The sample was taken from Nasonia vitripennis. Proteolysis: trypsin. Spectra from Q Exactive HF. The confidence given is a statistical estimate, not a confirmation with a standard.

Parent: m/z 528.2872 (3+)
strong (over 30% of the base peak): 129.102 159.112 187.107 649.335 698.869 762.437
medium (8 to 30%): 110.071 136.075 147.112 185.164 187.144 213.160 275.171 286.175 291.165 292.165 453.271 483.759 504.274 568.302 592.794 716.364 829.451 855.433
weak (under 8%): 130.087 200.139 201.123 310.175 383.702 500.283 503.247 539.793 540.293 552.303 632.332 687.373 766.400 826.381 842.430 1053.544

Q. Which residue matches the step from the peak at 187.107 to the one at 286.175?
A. For a gap of 99.068, the match is valine (V), with residue mass 99.068.

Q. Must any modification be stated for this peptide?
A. No modification to report.

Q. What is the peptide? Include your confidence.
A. SVVLMSHLGRPDGSK (0.90)

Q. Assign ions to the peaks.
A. 110.071 Imm-H, 129.102 y1-18, 130.087 y1-17, 147.112 y1, 159.112 a2, 185.164 int VL-28, 187.107 b2, 213.160 int VL, 286.175 b3, 291.165 y3, 483.759 y9^2, 503.247 y5, 592.794 y11^2, 649.335 y12^2, 698.869 y13^2, 716.364 y7, 829.451 y8, 1053.544 y10

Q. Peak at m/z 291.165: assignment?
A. You are looking at y3 at m/z 291.165, which corresponds to the last 3 residues (GSK), charge 1+.